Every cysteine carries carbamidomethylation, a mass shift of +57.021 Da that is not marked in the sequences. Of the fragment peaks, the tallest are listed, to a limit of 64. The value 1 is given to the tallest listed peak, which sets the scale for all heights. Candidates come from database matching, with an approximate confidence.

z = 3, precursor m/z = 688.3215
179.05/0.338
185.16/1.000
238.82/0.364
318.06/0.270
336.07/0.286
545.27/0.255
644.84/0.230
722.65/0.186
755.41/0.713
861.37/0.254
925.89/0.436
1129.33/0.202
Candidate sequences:
#1 VIEDDCRQYEPIPGSER, probability 90%
PTMs: only the fixed ones; Molecular formula: C86H135N25O32S; Precursor error: +0.0 ppm; Precursor neutral mass: 2061.943 Da
What each peak is: a2 185.16; y7 755.41; y15^2 925.89; y5 545.27; y14^2 861.37

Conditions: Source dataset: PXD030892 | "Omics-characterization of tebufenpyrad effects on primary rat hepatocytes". The biological material was derived from Rattus norvegicus. Cells lysed in IP lysis buffer; media proteins acetone-precipitated; urea denaturation, TCEP reduction, iodoacetamide alkylation, trypsin digestion, C18 tip desalting; LC-MS/MS on Q Exactive. Experimental condition: treatment: vehicle (DMSO); dose: 0 µM (1% DMSO); time: 24 h. Proteins were digested with trypsin. Acquisition was done on Q Exactive.